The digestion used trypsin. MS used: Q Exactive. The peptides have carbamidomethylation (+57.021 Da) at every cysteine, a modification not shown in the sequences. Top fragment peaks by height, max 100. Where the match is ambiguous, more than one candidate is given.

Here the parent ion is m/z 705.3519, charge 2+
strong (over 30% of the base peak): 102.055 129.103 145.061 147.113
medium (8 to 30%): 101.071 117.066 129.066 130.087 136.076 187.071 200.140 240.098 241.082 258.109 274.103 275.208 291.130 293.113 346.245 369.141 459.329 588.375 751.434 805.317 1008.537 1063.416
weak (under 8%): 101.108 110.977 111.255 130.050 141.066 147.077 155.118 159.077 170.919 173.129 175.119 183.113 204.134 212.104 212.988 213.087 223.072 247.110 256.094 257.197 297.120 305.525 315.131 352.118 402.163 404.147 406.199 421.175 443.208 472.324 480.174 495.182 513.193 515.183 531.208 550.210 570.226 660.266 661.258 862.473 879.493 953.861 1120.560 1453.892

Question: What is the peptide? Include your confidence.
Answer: SGEQEQYEIAKK
Confidence in the match: almost certain
Other contenders: none close

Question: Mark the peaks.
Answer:
| m/z | ion |
|---|---|
| 147.113 | y1 |
| 275.208 | y2 |
| 346.245 | y3 |
| 459.329 | y4 |
| 588.375 | y5 |
| 751.434 | y6 |
| 879.493 | y7 |
| 1008.537 | y8 |
| 145.061 | b2 |
| 274.103 | b3 |
| 402.163 | b4 |
| 531.208 | b5 |
| 129.103 | y1-H2O |
| 130.087 | y1-NH3 |
| 257.197 | y2-H2O |
| 862.473 | y7-NH3 |
| 256.094 | b3-H2O |
| 513.193 | b5-H2O |
| 117.066 | a2 |
| 297.120 | internal GEQ-H2O |
| 315.131 | internal GEQ |
| 406.199 | internal YEI |
| 421.175 | internal EQY |
| 101.071 | immonium Q |
| 101.108 | immonium K |
| 102.055 | immonium E |
| 136.076 | immonium Y |